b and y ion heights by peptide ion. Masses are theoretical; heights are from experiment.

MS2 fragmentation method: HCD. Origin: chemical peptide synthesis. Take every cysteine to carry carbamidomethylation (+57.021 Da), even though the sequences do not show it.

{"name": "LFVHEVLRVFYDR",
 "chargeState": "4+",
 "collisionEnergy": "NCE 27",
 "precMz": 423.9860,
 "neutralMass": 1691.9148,
 "masses": [175.119, 249.147, 261.160, 290.146, 300.642, 313.668, 428.227, 445.239, 453.209, 478.261, 484.769, 497.287, 527.284, 534.303, 598.825, 600.278, 626.330, 667.354, 699.346, 716.888, 725.398],
 "heights": [75, 9, 22, 6, 1, 3, 12, 1000, 21, 344, 55, 4, 584, 132, 455, 12, 1, 523, 12, 38, 1],
 "ann": ["y1", "b4++", "b2", "y2", "y4++", "b5++", "y6++", "y10+++", "y3", "y11+++", "y7++", "b4", "y12+++", "y8++", "y9++", "y4", "b5", "y10++", "y5", "y11++", "b6"]}

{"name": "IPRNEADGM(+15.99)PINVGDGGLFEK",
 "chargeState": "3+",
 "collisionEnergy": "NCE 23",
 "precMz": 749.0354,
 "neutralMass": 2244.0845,
 "masses": [147.113, 211.144, 276.155, 423.224, 427.212, 461.237, 500.729, 518.259, 549.256, 605.798, 610.331, 623.327, 650.351, 662.819, 696.845, 712.354, 725.356, 740.864, 765.378, 796.395, 798.378, 822.399, 853.416, 921.468, 1000.452, 1035.510, 1049.997, 1148.595, 1210.589, 1245.647],
 "heights": [57, 57, 33, 57, 52, 24, 612, 29, 179, 463, 20, 1000, 115, 317, 36, 508, 31, 97, 93, 121, 42, 710, 118, 233, 806, 833, 27, 64, 48, 304],
 "ann": ["y1", "b2", "y2", "y3", "b8++", "y9++", "b9++", "y10++", "b10++", "b11++", "b5", "y12++", "y6", "b12++", "y13++", "b13++", "y14++", "b14++", "y7", "b7", "b15++", "y8", "b8", "y9", "b9", "y10", "b20++", "y11", "b11", "y12"]}

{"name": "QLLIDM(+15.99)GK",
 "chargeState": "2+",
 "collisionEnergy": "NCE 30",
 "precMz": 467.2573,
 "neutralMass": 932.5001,
 "masses": [147.113, 204.134, 242.150, 290.144, 346.686, 351.170, 355.234, 466.197, 579.281, 692.365, 805.449],
 "heights": [74, 178, 177, 31, 93, 392, 91, 1000, 862, 764, 70],
 "ann": ["y1", "y2", "b2", "y5++", "y6++", "y3", "b3", "y4", "y5", "y6", "y7"]}

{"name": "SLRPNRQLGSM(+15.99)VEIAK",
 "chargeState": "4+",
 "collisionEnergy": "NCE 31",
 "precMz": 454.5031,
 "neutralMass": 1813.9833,
 "masses": [147.113, 201.123, 218.150, 242.145, 284.831, 331.234, 357.224, 362.714, 397.210, 419.556, 426.744, 454.578, 460.277, 482.263, 483.286, 511.796, 555.312, 559.345, 568.320, 628.830, 678.364, 742.886, 793.412],
 "heights": [624, 201, 407, 86, 31, 302, 48, 70, 36, 38, 132, 107, 437, 94, 99, 362, 1000, 240, 109, 729, 105, 47, 78],
 "ann": ["y1", "b2", "y2", "b6+++", "b7+++", "y3", "b3", "b6++", "y7++", "b11+++", "b7++", "y12+++", "y4", "y9++", "b8++", "b9++", "b10++", "y5", "b5", "b11++", "b12++", "b13++", "y7"]}

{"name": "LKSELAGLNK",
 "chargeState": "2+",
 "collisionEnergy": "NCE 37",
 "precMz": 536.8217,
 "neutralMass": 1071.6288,
 "masses": [147.113, 242.186, 261.156, 329.218, 374.240, 431.261, 480.280, 502.298, 615.382, 642.382, 699.404, 744.425, 812.488, 831.457, 959.552],
 "heights": [358, 316, 642, 89, 142, 474, 234, 398, 261, 13, 98, 151, 19, 1000, 61],
 "ann": ["y1", "b2", "y2", "b3", "y3", "y4", "y9++", "y5", "y6", "b6", "b7", "y7", "b8", "y8", "y9"]}

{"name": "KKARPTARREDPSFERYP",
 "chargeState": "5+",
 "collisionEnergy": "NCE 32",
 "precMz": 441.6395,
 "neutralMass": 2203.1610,
 "masses": [116.071, 129.102, 279.134, 398.911, 435.235, 437.253, 448.219, 498.615, 564.278, 711.346, 798.378, 895.431],
 "heights": [151, 544, 33, 40, 185, 590, 281, 30, 189, 145, 186, 1000],
 "ann": ["y1", "b2++", "y2", "b10+++", "y3", "b11+++", "y7++", "b13+++", "y4", "y5", "y6", "y7"]}

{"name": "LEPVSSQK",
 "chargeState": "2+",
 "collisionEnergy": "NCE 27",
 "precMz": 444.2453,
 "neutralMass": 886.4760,
 "masses": [147.113, 243.134, 323.182, 449.235, 548.304, 645.357, 774.399],
 "heights": [95, 369, 880, 146, 50, 1000, 34],
 "ann": ["y1", "b2", "y6++", "y4", "y5", "y6", "y7"]}

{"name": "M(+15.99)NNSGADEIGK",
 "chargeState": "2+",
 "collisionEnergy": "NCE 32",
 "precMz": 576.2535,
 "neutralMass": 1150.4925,
 "masses": [147.113, 204.134, 262.086, 317.218, 376.129, 446.261, 463.161, 561.288, 632.325, 689.346, 776.378, 890.421, 1004.464],
 "heights": [604, 1000, 599, 482, 190, 188, 53, 311, 176, 726, 858, 559, 204],
 "ann": ["y1", "y2", "b2", "y3", "b3", "y4", "b4", "y5", "y6", "y7", "y8", "y9", "y10"]}